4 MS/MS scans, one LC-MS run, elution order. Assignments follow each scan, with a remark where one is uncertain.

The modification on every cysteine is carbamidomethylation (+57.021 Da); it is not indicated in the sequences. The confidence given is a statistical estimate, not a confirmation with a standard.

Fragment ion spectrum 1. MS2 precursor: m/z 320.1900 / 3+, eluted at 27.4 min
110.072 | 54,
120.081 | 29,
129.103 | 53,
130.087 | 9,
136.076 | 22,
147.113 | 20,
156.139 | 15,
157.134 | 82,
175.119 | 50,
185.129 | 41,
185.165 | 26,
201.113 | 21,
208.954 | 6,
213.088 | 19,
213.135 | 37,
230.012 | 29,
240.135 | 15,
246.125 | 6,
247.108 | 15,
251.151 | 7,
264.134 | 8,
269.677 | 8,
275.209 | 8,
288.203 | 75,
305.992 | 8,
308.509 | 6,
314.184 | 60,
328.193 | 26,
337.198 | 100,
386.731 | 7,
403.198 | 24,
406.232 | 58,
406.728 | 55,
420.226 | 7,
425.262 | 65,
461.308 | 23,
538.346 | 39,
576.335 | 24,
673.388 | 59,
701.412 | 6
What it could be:
1) KQYLHLR as its M+1 isotope, probability 0.60
2) KQ[Deamidated]YLHLR, probability 0.30
A deamidated peptide is hard to tell from a heavier isotope of the unmodified one.
Protein's organism: Homo sapiens
Peaks accounted for (top candidate): 110.072 [immonium H], 120.081 [b2-H2O++], 136.076 [immonium Y], 175.119 [y1+], 213.135 [y3++], 240.135 [b2-NH3+], 251.151 [int. LH], 269.677 [y4++], 288.203 [y2+], 314.184 [prec-NH3+++], 403.198 [b3-NH3+], 406.728 [y6-NH3++], 420.226 [b3+], 425.262 [y3+], 538.346 [y4+], 701.412 [y5+]

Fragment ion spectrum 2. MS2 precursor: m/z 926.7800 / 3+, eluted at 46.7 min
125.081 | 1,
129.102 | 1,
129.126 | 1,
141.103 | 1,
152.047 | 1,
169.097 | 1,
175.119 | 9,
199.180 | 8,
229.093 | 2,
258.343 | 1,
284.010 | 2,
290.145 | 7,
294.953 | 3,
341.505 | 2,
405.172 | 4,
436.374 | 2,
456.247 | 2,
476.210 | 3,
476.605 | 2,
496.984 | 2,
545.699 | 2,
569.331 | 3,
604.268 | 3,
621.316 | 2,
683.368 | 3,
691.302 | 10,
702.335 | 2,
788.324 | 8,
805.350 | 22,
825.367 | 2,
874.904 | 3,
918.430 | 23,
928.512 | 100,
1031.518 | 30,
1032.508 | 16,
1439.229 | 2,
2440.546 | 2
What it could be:
1) LIDNLNSSDSSVSSNNVLLNSQADDR as its M+1 isotope, probability 0.75
2) LIDNLNSSDSSVSSN[Deamidated]NVLLNSQADDR, probability 0.10
3) LIDNLNSSDSSVSSNN[Deamidated]VLLNSQADDR, probability 0.05
Protein's organism: Homo sapiens
Peaks accounted for (top candidate): 175.119 [y1+], 199.180 [a2+], 229.093 [int. NN], 290.145 [y2+], 405.172 [y3+], 456.247 [b4+], 476.210 [y4+], 569.331 [b5+], 604.268 [y5+], 683.368 [b6+], 691.302 [y6+], 788.324 [y7-NH3+], 805.350 [y7+], 918.430 [y8+], 1031.518 [y9+]

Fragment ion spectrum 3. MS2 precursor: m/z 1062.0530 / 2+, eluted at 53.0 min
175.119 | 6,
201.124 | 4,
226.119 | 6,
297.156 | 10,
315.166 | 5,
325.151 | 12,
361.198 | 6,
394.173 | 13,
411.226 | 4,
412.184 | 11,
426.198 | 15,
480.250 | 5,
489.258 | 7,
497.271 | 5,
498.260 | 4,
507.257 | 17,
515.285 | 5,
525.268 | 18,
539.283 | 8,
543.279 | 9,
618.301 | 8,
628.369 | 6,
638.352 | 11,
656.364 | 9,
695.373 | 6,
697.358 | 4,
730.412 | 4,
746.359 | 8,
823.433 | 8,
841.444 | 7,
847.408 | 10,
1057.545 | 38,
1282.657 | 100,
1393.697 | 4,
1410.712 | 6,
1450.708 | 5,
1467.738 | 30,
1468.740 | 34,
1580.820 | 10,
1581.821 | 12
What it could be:
1) Q[Deamidated]GGVSLLGQPQPLTQEQWR, probability 0.99
Precursor error: +5.1 ppm
Protein's organism: Homo sapiens
Peaks accounted for: 175.119 [y1+], 201.124 [int. SL], 226.119 [int. QP], 325.151 [b4-H2O+], 361.198 [y2+], 412.184 [b5-H2O+], 489.258 [y3+], 515.285 [a6+], 525.268 [b6-H2O+], 543.279 [b6+], 618.301 [y4+], 628.369 [a7+], 638.352 [b7-H2O+], 656.364 [b7+], 695.373 [b8-H2O+], 697.358 [int. PLTQEQ], 746.359 [y5+], 823.433 [b9-H2O+], 841.444 [b9+], 847.408 [y6+], 1057.545 [y8+], 1282.657 [y10+], 1393.697 [y11-NH3+], 1410.712 [y11+], 1450.708 [y12-NH3+], 1467.738 [y12+], 1468.740 [y12+ isotope], 1580.820 [y13+], 1581.821 [y13+ isotope]

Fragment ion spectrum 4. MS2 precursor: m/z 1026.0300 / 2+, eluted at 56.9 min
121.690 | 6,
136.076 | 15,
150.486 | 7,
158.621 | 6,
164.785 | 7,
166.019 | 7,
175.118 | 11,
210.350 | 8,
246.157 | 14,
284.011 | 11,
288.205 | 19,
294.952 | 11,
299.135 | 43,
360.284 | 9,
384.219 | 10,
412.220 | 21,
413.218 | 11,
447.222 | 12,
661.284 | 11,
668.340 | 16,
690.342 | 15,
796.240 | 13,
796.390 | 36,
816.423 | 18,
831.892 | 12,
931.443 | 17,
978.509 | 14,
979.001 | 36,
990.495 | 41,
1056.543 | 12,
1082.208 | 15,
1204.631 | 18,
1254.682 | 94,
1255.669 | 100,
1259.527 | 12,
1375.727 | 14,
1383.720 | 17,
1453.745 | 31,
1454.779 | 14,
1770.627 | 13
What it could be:
1) PSNIGQAQPIIDQLAEEAR as its M+1 isotope, probability 0.85
Protein's organism: Homo sapiens
Peaks accounted for: 175.118 [y1+], 246.157 [y2+], 299.135 [b3+], 412.220 [b4+], 413.218 [int. NIGQ], 668.340 [b7+], 796.390 [b8+], 816.423 [y7+], 931.443 [y8+], 1254.682 [y11+], 1453.745 [y13+]

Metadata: The sample analysed here came from Homo sapiens. Protein cleavage by trypsin. Note that fragmentation was by HCD.